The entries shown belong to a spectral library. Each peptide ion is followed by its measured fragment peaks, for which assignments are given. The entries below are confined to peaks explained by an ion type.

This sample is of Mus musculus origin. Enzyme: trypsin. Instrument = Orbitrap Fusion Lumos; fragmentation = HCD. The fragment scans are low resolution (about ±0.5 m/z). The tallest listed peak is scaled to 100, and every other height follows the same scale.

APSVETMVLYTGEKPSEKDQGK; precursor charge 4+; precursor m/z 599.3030
129.2 88 y1-18
136.1 100 Imm-Y
315.2 23 y3-17
332.2 21 y3
435.4 16 y12^3
484.4 17 b5
509.1 21 y9^2
585.3 24 b6
601.9 46 y11^2
643.6 22 y12-18^2
652.2 48 y12^2
734.1 86 y13^2
790.6 59 y14^2
791.6 70 y7
815.5 26 b8
888.5 56 y8
889.4 36 y8 iso1
1016.6 12 y9
1020.3 6 y18^2
1202.7 8 y11
1203.7 4 y11 iso1
ID confidence: 0.98

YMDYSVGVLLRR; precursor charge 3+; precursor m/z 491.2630
136.2 100 Imm-Y
175.1 24 y1
267.2 35 a2
279.2 8 y4^2
357.4 7 y6^2
406.9 10 y7^2
410.3 5 b3
450.5 19 y8^2
532.0 82 y9^2
540.4 7 y4-17
589.5 97 y10^2
639.4 3 y5-17
655.0 52 y11^2
696.5 18 y6-17
697.5 6 y6-17 iso1
713.5 8 y6
714.5 3 y6 iso1
795.5 5 y7-17
796.5 2 y7-17 iso1
812.6 3 y7
813.6 2 y7 iso1
882.6 8 y8-17
883.6 3 y8-17 iso1
899.6 3 y8
ID confidence: 0.99

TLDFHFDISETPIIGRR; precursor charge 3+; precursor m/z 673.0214
175.1 27 y1
187.2 92 a2
215.2 27 b2
312.2 17 b3-18
330.2 35 b3
356.4 27 y6^2
388.3 18 y3
407.0 30 y7^2
495.6 9 b8^2
514.5 51 y13^3 or y9^2
571.6 43 y10^2
602.1 51 y15^3
639.7 23 y16^3
702.7 100 y12^2 or b12^2
711.5 17 y6
770.8 26 y13^2
844.2 18 b15^2
901.8 27 y15^2
1028.6 7 y9
1124.8 6 y10-17
1239.7 5 y11-17
ID confidence: 0.99